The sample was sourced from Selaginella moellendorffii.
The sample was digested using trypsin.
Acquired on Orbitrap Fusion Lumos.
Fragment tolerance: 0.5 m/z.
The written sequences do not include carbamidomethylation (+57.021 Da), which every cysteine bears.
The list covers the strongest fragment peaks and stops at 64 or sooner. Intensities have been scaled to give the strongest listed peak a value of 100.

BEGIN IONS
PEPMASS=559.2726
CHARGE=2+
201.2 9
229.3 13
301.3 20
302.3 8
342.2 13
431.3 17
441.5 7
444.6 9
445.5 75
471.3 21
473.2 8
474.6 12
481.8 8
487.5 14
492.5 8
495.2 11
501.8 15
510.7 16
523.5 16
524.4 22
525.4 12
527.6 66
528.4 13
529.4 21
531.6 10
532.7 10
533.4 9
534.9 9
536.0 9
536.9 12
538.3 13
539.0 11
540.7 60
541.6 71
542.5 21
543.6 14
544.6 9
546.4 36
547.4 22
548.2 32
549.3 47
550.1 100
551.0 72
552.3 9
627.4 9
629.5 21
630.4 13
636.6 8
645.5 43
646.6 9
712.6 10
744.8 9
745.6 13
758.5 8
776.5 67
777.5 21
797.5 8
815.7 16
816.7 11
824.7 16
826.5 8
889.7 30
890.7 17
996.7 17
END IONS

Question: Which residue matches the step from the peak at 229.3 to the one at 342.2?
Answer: The step is 112.9; leucine or isoleucine (L/I) has residue mass 113.1 and matches it.

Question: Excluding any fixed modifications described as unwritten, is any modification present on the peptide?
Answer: Affirmative: oxidation on M8.

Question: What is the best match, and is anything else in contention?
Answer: DIIMVDHM[+15.9949]K
Confidence in the match: 99%

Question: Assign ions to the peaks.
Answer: 229.3 b2, 342.2 b3, 431.3 y3, 445.5 y7^2, 473.2 b4, 546.4 y4, 550.1 precursor-H2O^2, 645.5 y5, 646.6 y5 isotope, 758.5 y6-H2O, 776.5 y6, 777.5 y6 isotope, 824.7 b7, 889.7 y7, 890.7 y7 isotope